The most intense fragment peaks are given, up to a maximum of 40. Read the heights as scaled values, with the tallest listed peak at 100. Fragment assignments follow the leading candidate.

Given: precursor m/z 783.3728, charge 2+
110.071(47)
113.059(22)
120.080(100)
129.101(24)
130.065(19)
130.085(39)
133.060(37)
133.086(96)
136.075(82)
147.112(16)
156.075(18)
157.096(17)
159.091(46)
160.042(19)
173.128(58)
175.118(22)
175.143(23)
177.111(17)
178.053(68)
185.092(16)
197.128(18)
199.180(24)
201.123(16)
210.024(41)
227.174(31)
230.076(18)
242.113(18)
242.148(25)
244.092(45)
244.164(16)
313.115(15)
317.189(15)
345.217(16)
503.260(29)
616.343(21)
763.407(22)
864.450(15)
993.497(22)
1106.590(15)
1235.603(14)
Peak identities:
175.118: y1
317.189: y3
503.260: y5
616.343: y6
763.407: y7
864.450: y8
993.497: y9
1106.590: y10
1235.603: y11
244.092: b2
313.115: b3-18
120.080: imm. F
Hits: {"DQSELETFIGEAAR": "confident, 99%"}
PTMs: none; Elemental formula: C66H104N18O26; Explained intensity: 27%; Bonds covered: 10 of 13; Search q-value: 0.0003; Source protein: Actin-like protein 9 (Actl9, Q8CG27); Taxon: Mus musculus; Measured neutral mass: 1564.731 Da; Order taken from the database: D1-Q2, G10-E11

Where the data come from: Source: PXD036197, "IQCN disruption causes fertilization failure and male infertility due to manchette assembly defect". This sample is of Mus musculus origin. Recorded for this sample: strain: C57BL/6J; material: testis; time: 8 weeks of age; extract: calmodulin immunoprecipitation eluate. Digested with trypsin. The instrument was Q Exactive HF. These are deconvoluted peaks, so an ion of higher charge, the precursor included, can appear at its 1+ m/z.